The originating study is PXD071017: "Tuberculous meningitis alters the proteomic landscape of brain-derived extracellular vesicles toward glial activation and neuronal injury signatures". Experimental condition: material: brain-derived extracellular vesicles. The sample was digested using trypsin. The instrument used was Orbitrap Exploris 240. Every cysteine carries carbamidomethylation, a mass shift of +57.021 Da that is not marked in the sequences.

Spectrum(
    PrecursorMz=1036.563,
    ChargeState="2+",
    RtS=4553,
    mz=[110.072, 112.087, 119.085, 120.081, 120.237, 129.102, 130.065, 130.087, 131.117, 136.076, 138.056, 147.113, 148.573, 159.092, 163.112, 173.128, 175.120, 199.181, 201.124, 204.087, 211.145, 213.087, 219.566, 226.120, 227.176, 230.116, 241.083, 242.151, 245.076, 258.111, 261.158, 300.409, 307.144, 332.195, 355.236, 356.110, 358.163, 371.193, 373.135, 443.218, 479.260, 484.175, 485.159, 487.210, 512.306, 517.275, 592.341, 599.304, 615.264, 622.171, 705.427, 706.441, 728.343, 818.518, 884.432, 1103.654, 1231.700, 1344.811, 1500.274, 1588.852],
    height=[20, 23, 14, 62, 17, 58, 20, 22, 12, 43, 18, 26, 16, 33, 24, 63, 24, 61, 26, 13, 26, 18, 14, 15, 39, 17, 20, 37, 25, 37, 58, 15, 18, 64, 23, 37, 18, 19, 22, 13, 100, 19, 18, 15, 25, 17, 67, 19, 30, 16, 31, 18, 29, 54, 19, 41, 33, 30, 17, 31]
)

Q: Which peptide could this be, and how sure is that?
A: ILQEDELQDAVLLLFANK
Confidence in the match: 99%

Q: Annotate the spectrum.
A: 479.260 y4; 592.341 y5; 332.195 y3; 120.081 immonium F; 199.181 a2; 261.158 y2; 129.102 y1-H2O; 818.518 y7; 1103.654 y10; 227.176 b2; 258.111 int. QE; 242.151 int. LQ; 1231.700 y11; 1588.852 y14; 705.427 y6; 1344.811 y12; 728.343 b6; 147.113 y1; 245.076 int. ED; 355.236 b3; 130.087 y1-NH3; 373.135 int. QED; 599.304 b5; 371.193 int. LQE; 358.163 int. DEL

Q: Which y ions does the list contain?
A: y1, y2, y3, y4, y5, y6, y7, y10, y11, y12 and y14.